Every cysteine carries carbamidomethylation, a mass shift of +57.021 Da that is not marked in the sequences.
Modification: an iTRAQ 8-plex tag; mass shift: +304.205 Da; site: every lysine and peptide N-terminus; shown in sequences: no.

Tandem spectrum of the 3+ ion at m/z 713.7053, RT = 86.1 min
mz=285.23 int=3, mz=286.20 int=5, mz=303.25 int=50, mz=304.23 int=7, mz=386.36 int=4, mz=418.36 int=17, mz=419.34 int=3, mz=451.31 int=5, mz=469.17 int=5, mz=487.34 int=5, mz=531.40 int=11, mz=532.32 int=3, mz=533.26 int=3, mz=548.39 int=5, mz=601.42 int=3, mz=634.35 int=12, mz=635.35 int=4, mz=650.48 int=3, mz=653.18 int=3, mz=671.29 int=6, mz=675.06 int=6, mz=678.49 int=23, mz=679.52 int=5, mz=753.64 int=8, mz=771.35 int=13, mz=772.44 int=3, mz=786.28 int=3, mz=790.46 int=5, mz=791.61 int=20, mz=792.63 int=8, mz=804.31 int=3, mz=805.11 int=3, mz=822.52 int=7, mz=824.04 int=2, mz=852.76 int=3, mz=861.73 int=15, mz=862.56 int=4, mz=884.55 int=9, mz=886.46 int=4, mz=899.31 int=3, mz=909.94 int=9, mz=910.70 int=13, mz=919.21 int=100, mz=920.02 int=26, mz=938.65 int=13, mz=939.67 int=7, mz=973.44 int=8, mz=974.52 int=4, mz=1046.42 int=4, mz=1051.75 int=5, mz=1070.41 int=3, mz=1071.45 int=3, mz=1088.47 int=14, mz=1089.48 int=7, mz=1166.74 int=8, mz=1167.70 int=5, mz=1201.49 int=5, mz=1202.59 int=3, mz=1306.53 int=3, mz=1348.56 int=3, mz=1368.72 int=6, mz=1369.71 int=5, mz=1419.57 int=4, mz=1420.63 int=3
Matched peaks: 303.25 -> y2, 634.35 -> y5, 771.35 -> y6, 386.36 -> y6²⁺, 886.46 -> y7, 973.44 -> y8, 487.34 -> y8²⁺, 1088.47 -> y9, 1201.49 -> y10, 601.42 -> y10²⁺, 1348.56 -> y11, 675.06 -> y11²⁺, 418.36 -> b1, 531.40 -> b2, 678.49 -> b3, 791.61 -> b4, 938.65 -> b5, 1051.75 -> b6, 1166.74 -> b7, 1368.72 -> b9, 753.64 -> b10²⁺, 919.21 -> b13²⁺, 285.23 -> y2-H2O, 286.20 -> y2-NH3, 1070.41 -> y9-H2O, 909.94 -> b13-H2O²⁺, 650.48 -> a3, 861.73 -> b12²⁺ or y14²⁺, 910.70 -> a5 or b13-NH3²⁺, 419.34 -> b1 isotope, 532.32 -> b2 isotope, 635.35 -> y5 isotope, 679.52 -> b3 isotope, 772.44 -> y6 isotope, 792.63 -> b4 isotope, 939.67 -> b5 isotope, 974.52 -> y8 isotope, 1089.48 -> y9 isotope, 1167.70 -> b7 isotope, 1202.59 -> y10 isotope, 1369.71 -> b9 isotope
Best match: ILFIFIDSDHTDN(+0.98)QR - confident, 99%
Chemical formula: C89[13C]7H147N24[15N]O30; Cleavages seen: 11 of 14; Protein: Protein disulfide-isomerase (P4hb, P04785); Protein positions: 288-302; Precursor neutral mass: 2138.094 Da; Order not fixed by the main ion series: T11-N13, Q14-R15

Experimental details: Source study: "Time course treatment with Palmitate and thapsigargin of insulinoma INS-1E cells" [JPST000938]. The sample analysed here came from Rattus rattus. Conditions of this sample: material: INS-1E insulinoma cells; strain: INS-1E. Cleavage enzyme: trypsin. Instrument = LTQ Orbitrap Velos; fragmentation = CID. Expect fragment mass errors of up to 0.5 m/z.